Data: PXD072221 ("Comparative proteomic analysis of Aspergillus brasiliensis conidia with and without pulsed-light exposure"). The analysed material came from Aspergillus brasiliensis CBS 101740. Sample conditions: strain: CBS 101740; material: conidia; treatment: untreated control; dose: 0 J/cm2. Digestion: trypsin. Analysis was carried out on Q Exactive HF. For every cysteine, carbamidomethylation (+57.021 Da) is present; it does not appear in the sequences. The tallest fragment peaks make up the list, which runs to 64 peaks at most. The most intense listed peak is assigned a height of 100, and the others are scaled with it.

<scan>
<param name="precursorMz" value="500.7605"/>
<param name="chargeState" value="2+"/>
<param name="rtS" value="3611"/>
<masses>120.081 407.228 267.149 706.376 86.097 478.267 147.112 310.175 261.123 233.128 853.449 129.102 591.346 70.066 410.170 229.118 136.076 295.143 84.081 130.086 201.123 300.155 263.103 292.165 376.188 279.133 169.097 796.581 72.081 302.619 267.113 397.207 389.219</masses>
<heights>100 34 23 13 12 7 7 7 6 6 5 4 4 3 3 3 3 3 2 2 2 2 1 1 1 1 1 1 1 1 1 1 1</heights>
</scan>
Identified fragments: 147.112 is y1 +K | 310.175 is y2 +Y | 407.228 is y3 +P | 478.267 is y4 +A | 591.346 is y5 +L | 706.376 is y6 +D | 853.449 is y7 +F | 295.143 is b2 +FF | 410.170 is b3 +D | 129.102 is y1-H2O | 130.086 is y1-NH3 | 292.165 is y2-H2O | 389.219 is y3-H2O | 267.149 is a2 | 169.097 is int. AP | 201.123 is int. DL-CO | 229.118 is int. DL | 233.128 is int. PY-CO | 261.123 is int. PY | 263.103 is int. FD | 300.155 is int. DLA | 376.188 is int. FDL | 397.207 is int. DLAP | 70.066 is imm P | 84.081 is imm K-NH3 | 86.097 is imm L/I | 120.081 is imm F | 136.076 is imm Y
Proposed peptide: FFDLAPYK (99%)
Chemical formula: C51H69N9O12 | Monoisotopic mass: 999.5066 Da | Explained intensity: 98% | Bond coverage: 7 of 7 | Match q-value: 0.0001 | Measured neutral mass: 999.506 Da | Residues the ladder does not order: none